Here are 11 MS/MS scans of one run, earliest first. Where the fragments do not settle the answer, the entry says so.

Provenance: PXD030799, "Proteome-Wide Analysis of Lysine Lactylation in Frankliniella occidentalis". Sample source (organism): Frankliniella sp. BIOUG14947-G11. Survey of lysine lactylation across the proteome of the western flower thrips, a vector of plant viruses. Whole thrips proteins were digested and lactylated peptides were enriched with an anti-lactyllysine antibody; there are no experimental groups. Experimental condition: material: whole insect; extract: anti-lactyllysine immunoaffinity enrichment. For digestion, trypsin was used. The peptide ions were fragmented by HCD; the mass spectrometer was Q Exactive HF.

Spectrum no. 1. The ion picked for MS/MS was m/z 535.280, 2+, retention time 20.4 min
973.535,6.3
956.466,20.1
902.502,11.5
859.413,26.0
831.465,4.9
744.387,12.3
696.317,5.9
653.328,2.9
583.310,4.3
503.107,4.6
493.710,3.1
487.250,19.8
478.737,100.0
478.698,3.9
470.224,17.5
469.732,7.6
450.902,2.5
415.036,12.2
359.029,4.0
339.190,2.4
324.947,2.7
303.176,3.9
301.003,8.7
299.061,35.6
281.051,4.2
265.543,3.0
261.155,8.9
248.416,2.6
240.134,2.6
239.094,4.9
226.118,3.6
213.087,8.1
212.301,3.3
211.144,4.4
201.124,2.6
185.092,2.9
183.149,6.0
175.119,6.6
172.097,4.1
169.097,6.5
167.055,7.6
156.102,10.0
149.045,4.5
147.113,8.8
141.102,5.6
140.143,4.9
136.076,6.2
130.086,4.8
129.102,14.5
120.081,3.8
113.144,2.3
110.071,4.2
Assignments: 129.102 y1-H2O, 130.086 y1-NH3, 147.113 y1, 183.149 a2, 185.092 int. PD-CO, 211.144 b2, 213.087 int. PD, 261.155 y2, 469.732 y8-H2O 2+, 470.224 y4-NH3, 478.737 y8 2+, 487.250 y4, 583.310 b5, 696.317 int. PDGK[Lactyl]PE, 744.387 y6, 859.413 y7, 956.466 y8
Peptide call: IPDGK[Lactyl]PENK (highly likely, 90%)
Modified residues: lactylation on K5
Molecular formula: C46H76N12O17
Monoisotopic mass: 1068.5451 Da
Intensity explained: 57%
Bonds covered: 6 of 8
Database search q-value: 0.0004
Order taken from the database: G4-K5, P6-E7

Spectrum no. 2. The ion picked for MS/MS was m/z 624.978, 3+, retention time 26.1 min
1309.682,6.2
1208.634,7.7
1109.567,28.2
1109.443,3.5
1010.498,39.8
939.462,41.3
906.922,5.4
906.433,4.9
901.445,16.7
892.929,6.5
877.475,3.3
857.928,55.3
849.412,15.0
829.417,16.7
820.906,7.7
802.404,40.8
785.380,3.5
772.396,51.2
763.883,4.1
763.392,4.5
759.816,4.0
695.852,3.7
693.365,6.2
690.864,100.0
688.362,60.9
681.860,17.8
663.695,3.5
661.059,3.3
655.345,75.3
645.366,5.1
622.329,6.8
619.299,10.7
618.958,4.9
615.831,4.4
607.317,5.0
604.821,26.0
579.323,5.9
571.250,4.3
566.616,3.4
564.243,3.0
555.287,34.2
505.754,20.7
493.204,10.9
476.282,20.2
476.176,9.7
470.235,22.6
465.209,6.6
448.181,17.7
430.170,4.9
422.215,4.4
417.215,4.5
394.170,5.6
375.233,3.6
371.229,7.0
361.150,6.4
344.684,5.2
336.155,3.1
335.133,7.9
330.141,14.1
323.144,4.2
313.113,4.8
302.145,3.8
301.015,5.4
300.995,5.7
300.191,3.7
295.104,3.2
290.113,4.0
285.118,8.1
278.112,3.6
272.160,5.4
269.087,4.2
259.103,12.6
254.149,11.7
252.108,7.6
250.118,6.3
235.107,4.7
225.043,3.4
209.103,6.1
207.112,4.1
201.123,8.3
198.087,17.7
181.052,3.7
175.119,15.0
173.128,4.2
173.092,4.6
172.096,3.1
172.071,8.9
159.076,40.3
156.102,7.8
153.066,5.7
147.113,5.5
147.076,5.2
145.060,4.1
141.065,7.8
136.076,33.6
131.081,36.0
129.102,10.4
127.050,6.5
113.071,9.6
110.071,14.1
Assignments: 110.071 Imm-H, 127.050 int. SG-H2O, 131.081 a2, 136.076 Imm-Y, 141.065 b2-H2O, 145.060 int. SG, 159.076 b2, 172.071 int. GN, 173.092 int. AT, 173.128 int. TV-CO, 175.119 y1, 198.087 b3-H2O, 201.123 int. TV, 207.112 int. YA-CO, 209.103 int. AH, 235.107 int. YA, 250.118 int. NY-CO, 252.108 int. HN, 254.149 int. ATV-H2O, 259.103 int. SGN, 272.160 int. ATV, 278.112 int. NY, 300.191 int. TVV, 302.145 a4, 313.113 b4-NH3, 323.144 int. AHN, 330.141 b4, 335.133 int. GNY, 336.155 int. YAT, 344.684 y5 2+, 371.229 int. ATVV, 375.233 y2, 422.215 int. VAHN, 465.209 a5, 470.235 y7 2+, 476.176 b5-NH3, 476.282 y3, 493.204 b5, 505.754 y8 2+, 555.287 y9 2+, 564.243 b6, 604.821 y10 2+, 619.299 parent-NH3 3+, 655.345 y11 2+, 681.860 y12-H2O 2+, 688.362 y5, 690.864 y12 2+, 763.392 y13-H2O 2+, 763.883 y13-NH3 2+, 772.396 y13 2+, 785.380 y6-NH3, 802.404 y6, 820.906 y14-NH3 2+, 829.417 y14 2+, 849.412 y15-NH3 2+, 857.928 y15 2+, 892.929 y16-NH3 2+, 901.445 y16 2+, 939.462 y7, 1010.498 y8, 1109.567 y9, 1208.634 y10, 1309.682 y11
Peptide call: ASGNYATVVAHNPDTK[Lactyl]R (highly likely, 85%)
Modified residues: lactylation on K16
Molecular formula: C79H125N25O28
Monoisotopic mass: 1871.9126 Da
Intensity explained: 84%
Bonds covered: 15 of 16
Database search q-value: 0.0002
Order taken from the database: P13-D14

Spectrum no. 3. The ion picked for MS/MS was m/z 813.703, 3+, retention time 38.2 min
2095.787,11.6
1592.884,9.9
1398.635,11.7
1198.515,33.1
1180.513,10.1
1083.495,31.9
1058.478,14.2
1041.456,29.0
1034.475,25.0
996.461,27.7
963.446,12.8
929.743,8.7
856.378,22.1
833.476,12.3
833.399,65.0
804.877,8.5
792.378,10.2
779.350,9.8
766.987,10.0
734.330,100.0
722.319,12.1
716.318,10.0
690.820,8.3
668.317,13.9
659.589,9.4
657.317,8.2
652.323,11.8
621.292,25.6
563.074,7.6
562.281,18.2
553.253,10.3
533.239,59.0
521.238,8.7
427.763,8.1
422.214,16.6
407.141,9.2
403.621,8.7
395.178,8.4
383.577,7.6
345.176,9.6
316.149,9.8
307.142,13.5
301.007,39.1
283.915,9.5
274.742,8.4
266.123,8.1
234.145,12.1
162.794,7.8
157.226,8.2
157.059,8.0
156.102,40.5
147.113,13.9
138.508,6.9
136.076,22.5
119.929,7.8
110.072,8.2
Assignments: 110.072 Imm-H, 136.076 Imm-Y, 147.113 y1, 234.145 y2, 266.123 b2, 316.149 int. K[Lactyl]D, 345.176 y3-NH3, 422.214 b4, 521.238 b10 2+, 533.239 y10-H2O 2+, 553.253 b5, 562.281 y5, 621.292 b11 2+, 652.323 b6, 690.820 y12-H2O 2+, 716.318 y7-H2O, 722.319 b13 2+, 734.330 y7, 792.378 b8-CH4SO, 833.399 y8, 856.378 b8, 996.461 y9, 1041.456 b10, 1083.495 y10, 1180.513 y11-H2O, 1198.515 y11, 1398.635 y12
Peptide call: HQGVMVGM[Oxidation]GQK[Lactyl]DSYVGDEAQSK (highly likely, 85%) or HQGVM[Oxidation]VGMGQK[Lactyl]DSYVGDEAQSK (less likely, 5%)
Modified residues: oxidation on M8 and lactylation on K11
Molecular formula: C100H159N29O38S2
Monoisotopic mass: 2438.0842 Da
Intensity explained: 63%
Bonds covered: 14 of 21
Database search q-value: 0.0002
Order taken from the database: H1-Q2, G3-V4, G7-M8, G9-Q10, G16-D17, E18-Q20

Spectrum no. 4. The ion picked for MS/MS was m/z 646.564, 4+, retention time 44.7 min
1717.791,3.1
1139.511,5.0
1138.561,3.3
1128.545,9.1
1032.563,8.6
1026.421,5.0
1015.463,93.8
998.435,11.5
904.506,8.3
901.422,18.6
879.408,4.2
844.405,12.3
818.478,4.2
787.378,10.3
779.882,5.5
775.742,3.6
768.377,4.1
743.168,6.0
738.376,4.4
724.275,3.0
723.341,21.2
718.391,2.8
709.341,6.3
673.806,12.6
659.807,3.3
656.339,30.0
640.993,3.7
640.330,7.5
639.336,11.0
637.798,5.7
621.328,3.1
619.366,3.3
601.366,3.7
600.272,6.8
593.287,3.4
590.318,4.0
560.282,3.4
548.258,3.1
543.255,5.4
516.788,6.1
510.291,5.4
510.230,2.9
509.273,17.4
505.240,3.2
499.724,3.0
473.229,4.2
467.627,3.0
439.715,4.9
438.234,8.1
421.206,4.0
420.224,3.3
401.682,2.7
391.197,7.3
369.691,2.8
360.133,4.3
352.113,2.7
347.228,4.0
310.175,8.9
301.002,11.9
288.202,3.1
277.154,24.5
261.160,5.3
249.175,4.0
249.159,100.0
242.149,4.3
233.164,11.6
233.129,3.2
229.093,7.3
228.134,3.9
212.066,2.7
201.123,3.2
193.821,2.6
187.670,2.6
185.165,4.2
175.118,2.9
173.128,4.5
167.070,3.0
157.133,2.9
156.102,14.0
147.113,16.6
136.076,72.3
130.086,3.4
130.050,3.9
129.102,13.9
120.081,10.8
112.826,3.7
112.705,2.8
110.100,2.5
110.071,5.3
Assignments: 110.071 Imm-H, 120.081 Imm-F, 129.102 y1-H2O, 130.086 y1-NH3, 136.076 Imm-Y, 147.113 y1, 242.149 b2, 347.228 y2, 439.715 y6-H2O 2+, 510.291 y3, 600.272 b9 2+, 621.328 y4-H2O, 639.336 y4, 673.806 b10 2+, 723.341 b11 2+, 768.377 y5, 779.882 b12 2+, 844.405 b13 2+, 879.408 y6-NH3, 1138.561 y8
Peptide call: LQQFFNHHM[Oxidation]FVLEQEEYK[Lactyl]K (more likely than not, 75%)

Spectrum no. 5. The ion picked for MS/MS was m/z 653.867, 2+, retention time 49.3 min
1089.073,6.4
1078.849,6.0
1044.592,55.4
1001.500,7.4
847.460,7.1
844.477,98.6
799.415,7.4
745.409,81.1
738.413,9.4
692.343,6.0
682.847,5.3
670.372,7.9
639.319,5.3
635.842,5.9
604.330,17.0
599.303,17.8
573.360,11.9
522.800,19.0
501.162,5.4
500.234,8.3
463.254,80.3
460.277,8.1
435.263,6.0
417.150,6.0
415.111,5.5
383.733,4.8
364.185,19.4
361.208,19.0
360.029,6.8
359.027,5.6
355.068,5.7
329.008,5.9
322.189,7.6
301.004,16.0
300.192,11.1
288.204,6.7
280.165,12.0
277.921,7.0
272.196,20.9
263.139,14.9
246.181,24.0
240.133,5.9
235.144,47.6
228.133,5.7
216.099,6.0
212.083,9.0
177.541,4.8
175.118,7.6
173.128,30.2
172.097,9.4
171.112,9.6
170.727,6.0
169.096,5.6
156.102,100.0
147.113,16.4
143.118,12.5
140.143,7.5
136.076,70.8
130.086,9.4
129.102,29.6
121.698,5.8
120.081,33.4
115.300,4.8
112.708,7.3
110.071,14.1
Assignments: 129.102 y1-H2O, 130.086 y1-NH3, 136.076 Imm-Y, 147.113 y1, 235.144 a2, 246.181 y2, 263.139 b2, 272.196 int. K[Lactyl]V-CO, 300.192 int. K[Lactyl]V, 361.208 y3, 364.185 int. YK[Lactyl], 435.263 a3, 460.277 y4, 463.254 b3, 522.800 y9 2+, 573.360 y5, 604.330 y10 2+, 670.372 y6-H2O, 745.409 y7, 844.477 y8, 847.460 b7, 1044.592 y9
Peptide call: VYK[Lactyl]VGDIVDVK (highly likely, 90%)
Modified residues: lactylation on K3
Molecular formula: C60H99N13O19
Monoisotopic mass: 1305.7180 Da
Intensity explained: 59%
Bonds covered: 9 of 10
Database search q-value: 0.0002
Order taken from the database: G5-D6

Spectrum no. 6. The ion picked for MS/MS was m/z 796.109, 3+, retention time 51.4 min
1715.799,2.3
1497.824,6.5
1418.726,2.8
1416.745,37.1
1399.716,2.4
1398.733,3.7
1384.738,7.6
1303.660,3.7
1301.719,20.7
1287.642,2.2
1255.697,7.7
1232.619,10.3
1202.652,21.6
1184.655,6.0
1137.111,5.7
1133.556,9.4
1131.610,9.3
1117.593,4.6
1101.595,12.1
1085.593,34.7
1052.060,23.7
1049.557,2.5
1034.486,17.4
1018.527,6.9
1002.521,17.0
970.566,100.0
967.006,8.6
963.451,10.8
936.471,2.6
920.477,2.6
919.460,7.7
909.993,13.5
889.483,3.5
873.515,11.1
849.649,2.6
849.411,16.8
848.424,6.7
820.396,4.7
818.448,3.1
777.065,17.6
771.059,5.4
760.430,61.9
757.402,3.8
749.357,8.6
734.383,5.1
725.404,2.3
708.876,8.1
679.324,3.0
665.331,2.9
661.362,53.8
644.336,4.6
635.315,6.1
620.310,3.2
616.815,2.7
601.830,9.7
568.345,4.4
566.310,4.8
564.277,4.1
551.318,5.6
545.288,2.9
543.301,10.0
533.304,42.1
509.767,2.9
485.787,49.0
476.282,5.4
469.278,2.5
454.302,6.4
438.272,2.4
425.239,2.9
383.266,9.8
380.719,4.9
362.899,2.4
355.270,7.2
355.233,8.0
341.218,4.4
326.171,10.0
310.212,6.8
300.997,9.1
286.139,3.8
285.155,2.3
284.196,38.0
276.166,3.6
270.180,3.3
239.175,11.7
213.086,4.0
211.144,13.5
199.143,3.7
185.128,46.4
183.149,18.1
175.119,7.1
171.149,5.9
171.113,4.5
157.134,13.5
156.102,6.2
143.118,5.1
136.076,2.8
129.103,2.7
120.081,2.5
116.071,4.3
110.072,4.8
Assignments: 110.072 Imm-H, 143.118 int. AV-CO, 157.134 a2, 171.113 int. AV, 171.149 int. VV-CO, 175.119 y1, 183.149 int. PI-CO, 185.128 b2, 199.143 int. VV, 211.144 int. PI, 213.086 int. DP, 270.180 int. AVV, 276.166 y2, 284.196 b3, 285.155 int. VAN, 286.139 int. AVD, 310.212 int. PIV, 326.171 int. DPI, 341.218 int. IVQ, 355.270 a4, 380.719 y6 2+, 383.266 b4, 425.239 int. VDPI, 438.272 int. PIVQ, 454.302 b5, 476.282 y3, 485.787 y8 2+, 533.304 y4, 543.301 y9 2+, 551.318 b6-NH3, 564.277 int. PSHLE, 566.310 b11 2+, 568.345 b6, 601.830 b12 2+, 635.315 int. PSHLEA, 644.336 y5-NH3, 661.362 y5, 708.876 b14 2+, 757.402 b15 2+, 760.430 y6, 873.515 y7, 889.483 b9, 909.993 y16 2+, 967.006 y17 2+, 970.566 y8, 1002.521 y18 2+, 1052.060 y19 2+, 1085.593 y9, 1101.595 y20 2+, 1131.610 b11, 1137.111 y21 2+, 1184.655 y10, 1202.652 b12, 1255.697 y11, 1301.719 b13, 1384.738 y12, 1398.733 b14-H2O, 1399.716 b14-NH3, 1416.745 b14, 1497.824 y13
Peptide call: LAVVANPSHLEAVDPIVQGK[Lactyl]TR (highly likely, 90%)
Modified residues: lactylation on K20
Molecular formula: C105H176N30O33
Monoisotopic mass: 2385.3016 Da
Intensity explained: 79%
Bonds covered: 19 of 21
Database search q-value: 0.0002
Order taken from the database: P7-H9

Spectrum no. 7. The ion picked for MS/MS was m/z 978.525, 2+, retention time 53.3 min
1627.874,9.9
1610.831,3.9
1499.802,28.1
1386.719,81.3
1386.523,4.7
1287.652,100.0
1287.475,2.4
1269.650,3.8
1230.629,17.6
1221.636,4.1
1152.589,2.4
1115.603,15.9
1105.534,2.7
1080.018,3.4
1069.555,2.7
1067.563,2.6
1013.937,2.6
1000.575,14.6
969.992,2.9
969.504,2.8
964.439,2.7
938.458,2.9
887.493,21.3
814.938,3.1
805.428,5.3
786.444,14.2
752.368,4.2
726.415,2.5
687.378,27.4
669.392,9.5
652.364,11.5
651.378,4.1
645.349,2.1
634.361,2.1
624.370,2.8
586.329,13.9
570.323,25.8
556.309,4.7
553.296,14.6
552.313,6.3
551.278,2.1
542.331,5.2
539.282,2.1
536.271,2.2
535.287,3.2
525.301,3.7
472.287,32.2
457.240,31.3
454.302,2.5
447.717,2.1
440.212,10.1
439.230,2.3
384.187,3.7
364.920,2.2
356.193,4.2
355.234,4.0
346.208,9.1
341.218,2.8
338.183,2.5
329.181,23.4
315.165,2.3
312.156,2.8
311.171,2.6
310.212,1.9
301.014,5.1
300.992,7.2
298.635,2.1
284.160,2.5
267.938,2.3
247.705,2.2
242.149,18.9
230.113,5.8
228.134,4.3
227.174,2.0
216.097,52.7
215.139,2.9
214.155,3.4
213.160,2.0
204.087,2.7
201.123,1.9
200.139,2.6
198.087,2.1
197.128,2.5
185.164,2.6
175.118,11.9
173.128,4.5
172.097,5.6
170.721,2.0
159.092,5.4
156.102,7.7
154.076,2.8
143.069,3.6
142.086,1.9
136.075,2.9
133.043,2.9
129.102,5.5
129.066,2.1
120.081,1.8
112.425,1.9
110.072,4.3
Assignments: 173.128 int. TV-CO, 175.118 y1, 185.164 int. IV-CO, 197.128 int. LT-H2O, 198.087 b2-H2O, 200.139 int. NI-CO, 201.123 int. TV, 213.160 int. IV, 214.155 int. IQ-CO, 215.139 int. LT, 216.097 b2, 228.134 int. NI, 242.149 int. IQ, 311.171 b3-H2O, 312.156 b3-NH3, 315.165 int. VTN, 329.181 b3, 341.218 int. QIV, 355.234 int. IQI, 356.193 int. NIQ, 439.230 b4-H2O, 440.212 b4-NH3, 454.302 int. IQIV, 457.240 b4, 472.287 y3, 542.331 a5, 552.313 b5-H2O, 553.296 b5-NH3, 570.323 b5, 586.329 y4, 651.378 b6-H2O, 652.364 b6-NH3, 669.392 b6, 687.378 y5, 726.415 b7, 786.444 y6, 805.428 y14-H2O 2+, 887.493 y7, 938.458 b9-H2O, 1000.575 y8, 1069.555 b10, 1115.603 y9, 1152.589 b11-H2O, 1230.629 y10, 1287.652 y11, 1386.719 y12, 1499.802 y13, 1610.831 y14-NH3, 1627.874 y14
Peptide call: TNIQIVGDDLTVTNPK[Lactyl]R (highly likely, 90%)
Modified residues: lactylation on K16
Molecular formula: C83H142N24O30
Monoisotopic mass: 1955.0324 Da
Intensity explained: 80%
Bonds covered: 14 of 16
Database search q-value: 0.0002
Order taken from the database: T1-N2, P15-K16

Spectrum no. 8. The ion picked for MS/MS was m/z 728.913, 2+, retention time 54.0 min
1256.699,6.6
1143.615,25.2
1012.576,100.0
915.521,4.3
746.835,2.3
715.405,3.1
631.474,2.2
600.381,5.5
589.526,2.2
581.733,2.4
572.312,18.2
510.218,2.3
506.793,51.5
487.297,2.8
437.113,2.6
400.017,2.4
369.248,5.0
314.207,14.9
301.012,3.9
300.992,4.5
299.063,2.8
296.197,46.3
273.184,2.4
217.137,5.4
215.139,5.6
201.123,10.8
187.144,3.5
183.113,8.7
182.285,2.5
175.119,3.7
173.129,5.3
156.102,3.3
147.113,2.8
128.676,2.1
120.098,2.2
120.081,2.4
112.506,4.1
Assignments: 173.129 a2, 175.119 y1, 183.113 b2-H2O, 187.144 int. TI-CO, 201.123 b2, 215.139 int. TI, 296.197 b3-H2O, 314.207 b3, 487.297 y4, 506.793 y8 2+, 572.312 y9 2+, 600.381 y5, 715.405 y6, 915.521 y7, 1012.576 y8, 1143.615 y9, 1256.699 y10
Peptide call: VTIMPK[Lactyl]DIQLAR (highly likely, 90%)
Modified residues: lactylation on K6
Molecular formula: C64H113N17O19S
Monoisotopic mass: 1455.8119 Da
Intensity explained: 84%
Bonds covered: 8 of 11
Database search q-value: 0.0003
Order taken from the database: V1-T2, Q9-A11

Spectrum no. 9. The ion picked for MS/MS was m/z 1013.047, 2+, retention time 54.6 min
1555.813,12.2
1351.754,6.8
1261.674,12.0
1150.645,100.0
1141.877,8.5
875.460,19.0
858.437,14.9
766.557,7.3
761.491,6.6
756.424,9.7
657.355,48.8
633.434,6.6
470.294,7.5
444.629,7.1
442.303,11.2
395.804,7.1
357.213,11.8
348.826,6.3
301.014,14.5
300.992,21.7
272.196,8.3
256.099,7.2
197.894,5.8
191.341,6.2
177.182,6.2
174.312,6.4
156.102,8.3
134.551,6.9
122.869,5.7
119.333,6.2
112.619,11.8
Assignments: 272.196 a2, 357.213 b3, 442.303 a4, 470.294 b4, 657.355 y7, 756.424 y8, 858.437 b7-NH3, 875.460 b7, 1150.645 y12, 1261.674 y13-NH3, 1555.813 y15
Peptide call: K[Lactyl]VGINYQPPTVVPGGDLAK (about even, 40%)

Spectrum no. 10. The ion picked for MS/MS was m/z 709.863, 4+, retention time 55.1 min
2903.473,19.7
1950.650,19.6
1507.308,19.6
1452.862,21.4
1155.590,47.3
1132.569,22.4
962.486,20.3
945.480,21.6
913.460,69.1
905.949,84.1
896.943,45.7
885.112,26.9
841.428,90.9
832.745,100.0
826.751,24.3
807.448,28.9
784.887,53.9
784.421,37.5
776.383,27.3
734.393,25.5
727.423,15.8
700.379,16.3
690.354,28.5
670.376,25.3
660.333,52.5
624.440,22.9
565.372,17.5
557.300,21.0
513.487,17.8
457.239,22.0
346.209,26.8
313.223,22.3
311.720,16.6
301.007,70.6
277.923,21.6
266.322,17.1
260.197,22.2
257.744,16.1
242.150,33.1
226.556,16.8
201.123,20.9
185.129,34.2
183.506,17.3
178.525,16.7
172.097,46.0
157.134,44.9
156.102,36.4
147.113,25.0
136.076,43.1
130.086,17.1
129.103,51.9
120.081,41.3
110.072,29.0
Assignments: 110.072 Imm-H, 129.103 y1-H2O, 130.086 y1-NH3, 147.113 y1, 346.209 y3, 457.239 b8 2+, 557.300 b5, 660.333 y6, 670.376 b6, 784.421 b7, 896.943 y16-NH3 2+, 913.460 b8, 1155.590 b10
Peptide call: KLEADINELEIALDHAN[Deamidated]K[hydroxyisobutyryl]ANAEAQK with an M+1 precursor (less likely, 30%) or KLEADINELEIALDHANK[hydroxyisobutyryl]ANAEAQK with an M+2 precursor (less likely, 10%)

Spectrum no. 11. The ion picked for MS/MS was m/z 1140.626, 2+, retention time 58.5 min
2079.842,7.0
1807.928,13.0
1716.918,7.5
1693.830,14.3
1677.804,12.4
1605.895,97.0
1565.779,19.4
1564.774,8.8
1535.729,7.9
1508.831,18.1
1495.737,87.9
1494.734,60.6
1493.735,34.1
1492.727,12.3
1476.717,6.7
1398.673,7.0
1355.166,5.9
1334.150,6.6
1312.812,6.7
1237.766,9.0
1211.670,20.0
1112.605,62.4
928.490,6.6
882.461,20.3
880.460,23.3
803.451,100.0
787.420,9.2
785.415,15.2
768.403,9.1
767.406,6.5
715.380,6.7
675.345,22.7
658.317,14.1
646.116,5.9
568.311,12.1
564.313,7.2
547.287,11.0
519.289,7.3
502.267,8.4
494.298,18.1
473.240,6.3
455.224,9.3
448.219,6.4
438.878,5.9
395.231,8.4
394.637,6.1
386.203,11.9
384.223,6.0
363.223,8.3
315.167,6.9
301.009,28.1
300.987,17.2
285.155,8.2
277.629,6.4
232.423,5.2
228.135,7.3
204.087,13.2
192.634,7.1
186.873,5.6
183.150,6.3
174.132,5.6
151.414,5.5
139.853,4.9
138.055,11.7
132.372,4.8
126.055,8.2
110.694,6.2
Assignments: 285.155 int. GIN, 384.223 b4, 395.231 int. PPTV, 448.219 int. GINY, 494.298 int. PPTVV, 519.289 a5, 547.287 b5, 658.317 b6-NH3, 675.345 b6, 803.451 y15 2+, 1112.605 y10, 1211.670 y11, 1508.831 y14, 1605.895 y15, 1716.918 y16-NH3
Peptide call: VGINYQPPTVVPGGDLAK[Lactyl]VQR (less likely, 30%)